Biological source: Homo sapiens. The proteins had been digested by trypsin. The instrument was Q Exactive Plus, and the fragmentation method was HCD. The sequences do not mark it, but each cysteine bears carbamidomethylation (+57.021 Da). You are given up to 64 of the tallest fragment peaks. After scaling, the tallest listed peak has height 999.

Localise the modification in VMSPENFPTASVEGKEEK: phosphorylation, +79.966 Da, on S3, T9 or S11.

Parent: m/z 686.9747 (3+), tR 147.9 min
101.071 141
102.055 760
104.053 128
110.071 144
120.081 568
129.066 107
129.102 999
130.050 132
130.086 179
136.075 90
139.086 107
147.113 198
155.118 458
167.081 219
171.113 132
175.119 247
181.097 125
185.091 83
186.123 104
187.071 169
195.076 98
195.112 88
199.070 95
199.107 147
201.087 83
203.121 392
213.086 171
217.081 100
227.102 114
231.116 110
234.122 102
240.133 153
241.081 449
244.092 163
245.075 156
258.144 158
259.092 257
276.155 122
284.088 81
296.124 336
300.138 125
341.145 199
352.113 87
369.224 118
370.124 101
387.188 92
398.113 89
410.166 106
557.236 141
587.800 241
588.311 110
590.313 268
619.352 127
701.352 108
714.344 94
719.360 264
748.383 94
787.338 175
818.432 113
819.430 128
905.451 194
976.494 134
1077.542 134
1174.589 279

S3 fits y11++ at 587.800, y10 at 1077.542 and y11 at 1174.589; the alternative, T9, fails to. S3, not S11, is consistent with y11++ at 587.800, y8 at 905.451 and y11 at 1174.589. site: S3 | peptide: VMS[Phospho]PENFPTASVEGKEEK.

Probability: 99%
Ion assignments:
  102.055 imm(E)
  104.053 imm(M)
  120.081 imm(F)
  129.102 y1-H2O
  130.086 y1-NH3
  147.113 y1
  203.121 a2
  231.116 b2
  258.144 y2-H2O
  276.155 y2
  300.138 b3-H3PO4
  341.145 int PEN
  370.124 a3
  387.188 y3-H2O
  398.113 b3
  587.800 y11++
  590.313 y5
  701.352 y6-H2O
  719.360 y6
  787.338 b7-H3PO4
  818.432 y7
  905.451 y8
  976.494 y9
  1077.542 y10
  1174.589 y11